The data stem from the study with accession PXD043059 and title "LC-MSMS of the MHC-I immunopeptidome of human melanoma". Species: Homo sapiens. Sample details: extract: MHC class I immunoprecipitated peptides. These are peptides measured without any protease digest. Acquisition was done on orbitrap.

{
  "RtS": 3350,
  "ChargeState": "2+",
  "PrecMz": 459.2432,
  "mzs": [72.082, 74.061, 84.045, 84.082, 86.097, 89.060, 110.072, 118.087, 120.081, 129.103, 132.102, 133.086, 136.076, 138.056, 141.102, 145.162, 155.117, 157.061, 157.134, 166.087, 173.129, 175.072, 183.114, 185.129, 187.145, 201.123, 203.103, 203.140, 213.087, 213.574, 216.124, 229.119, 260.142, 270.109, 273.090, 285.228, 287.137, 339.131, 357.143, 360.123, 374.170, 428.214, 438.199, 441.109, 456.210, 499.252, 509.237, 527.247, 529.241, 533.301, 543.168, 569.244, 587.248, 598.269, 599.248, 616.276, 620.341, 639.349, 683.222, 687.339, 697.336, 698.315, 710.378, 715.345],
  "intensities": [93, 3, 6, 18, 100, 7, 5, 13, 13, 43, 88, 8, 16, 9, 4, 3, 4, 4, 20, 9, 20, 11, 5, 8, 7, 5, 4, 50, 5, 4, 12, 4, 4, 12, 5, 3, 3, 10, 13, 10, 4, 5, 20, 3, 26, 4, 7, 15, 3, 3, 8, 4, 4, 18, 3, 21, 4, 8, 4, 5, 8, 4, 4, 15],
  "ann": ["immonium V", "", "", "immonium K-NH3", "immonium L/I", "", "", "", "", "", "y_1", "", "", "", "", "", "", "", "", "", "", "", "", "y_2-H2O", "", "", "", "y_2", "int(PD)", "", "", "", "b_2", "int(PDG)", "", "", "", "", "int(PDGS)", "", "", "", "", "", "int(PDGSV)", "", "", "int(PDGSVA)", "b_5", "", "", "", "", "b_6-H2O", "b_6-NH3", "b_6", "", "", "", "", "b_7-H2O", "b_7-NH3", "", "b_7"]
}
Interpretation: KMPDGSVAL, 0.99
Modifications: none
Calculated mass: 916.4688 Da
Share of listed intensity explained: 59%
Backbone bonds with an ion: 5 of 8
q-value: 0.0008
Precursor neutral mass: 916.472 Da